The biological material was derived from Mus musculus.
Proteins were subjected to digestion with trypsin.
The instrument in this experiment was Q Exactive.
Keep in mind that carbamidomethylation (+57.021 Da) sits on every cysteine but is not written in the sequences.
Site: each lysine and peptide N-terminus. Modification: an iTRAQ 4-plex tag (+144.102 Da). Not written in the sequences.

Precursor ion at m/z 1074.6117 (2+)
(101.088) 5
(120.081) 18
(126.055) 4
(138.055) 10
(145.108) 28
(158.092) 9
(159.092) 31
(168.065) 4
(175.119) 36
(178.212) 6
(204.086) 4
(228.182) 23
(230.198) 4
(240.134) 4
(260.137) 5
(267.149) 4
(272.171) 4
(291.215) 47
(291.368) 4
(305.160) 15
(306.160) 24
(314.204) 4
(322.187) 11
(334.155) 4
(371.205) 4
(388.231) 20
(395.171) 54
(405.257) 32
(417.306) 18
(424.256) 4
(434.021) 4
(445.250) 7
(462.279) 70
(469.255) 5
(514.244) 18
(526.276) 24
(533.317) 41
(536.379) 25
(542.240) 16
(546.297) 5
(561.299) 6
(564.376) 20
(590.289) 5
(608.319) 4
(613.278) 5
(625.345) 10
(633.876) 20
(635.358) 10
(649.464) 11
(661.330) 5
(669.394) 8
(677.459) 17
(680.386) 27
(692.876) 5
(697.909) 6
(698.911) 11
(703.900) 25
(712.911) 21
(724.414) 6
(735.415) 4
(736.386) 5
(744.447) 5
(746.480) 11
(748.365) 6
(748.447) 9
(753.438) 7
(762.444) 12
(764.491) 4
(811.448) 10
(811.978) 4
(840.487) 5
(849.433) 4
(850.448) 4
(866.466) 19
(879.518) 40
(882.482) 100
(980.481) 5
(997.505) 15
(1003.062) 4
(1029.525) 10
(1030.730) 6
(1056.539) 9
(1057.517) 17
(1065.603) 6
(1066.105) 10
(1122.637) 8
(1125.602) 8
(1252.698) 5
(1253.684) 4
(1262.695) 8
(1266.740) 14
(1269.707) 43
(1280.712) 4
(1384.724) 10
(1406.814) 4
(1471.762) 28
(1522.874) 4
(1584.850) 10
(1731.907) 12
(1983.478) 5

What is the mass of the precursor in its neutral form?
(m/z − 1.00728) × 2 = 2147.209 Da.

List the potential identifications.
{"KFISDKDASVVGFFR": "99%"}

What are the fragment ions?
  120.081 immonium F
  145.108 tag ion
  158.092 y1-NH3+
  175.119 y1+
  305.160 y2-NH3+
  322.187 y2+
  388.231 internal DK
  417.306 b1+
  469.255 y3+
  526.276 y4+
  536.379 a2+
  546.297 internal KDAS
  564.376 b2+
  590.289 internal SDKD
  608.319 y5-NH3+
  625.345 y5+
  633.876 b7++
  635.358 y10++
  649.464 a3+
  669.394 b8++
  677.459 b3+
  692.876 y11++
  703.900 b9-H2O++
  712.911 b9++
  724.414 y6+
  736.386 y12++
  746.480 b4-H2O+
  753.438 b10-H2O++
  762.444 b10++
  764.491 b4+
  811.448 y7+
  811.978 b11++
  840.487 b12++
  866.466 y14++
  879.518 b5+
  882.482 y8+
  980.481 y9-NH3+
  997.505 y9+
  1065.603 precursor-H2O++
  1066.105 precursor-NH3++
  1266.740 b7+
  1269.707 y10+
  1384.724 y11+
  1471.762 y12+
  1584.850 y13+
  1731.907 y14+

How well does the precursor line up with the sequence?
The calculated m/z equals 1074.6125; accordingly, the error equals -0.7 ppm.

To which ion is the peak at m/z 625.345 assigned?
m/z 625.345: y5+, the last 5 residues (VGFFR), charge 1+.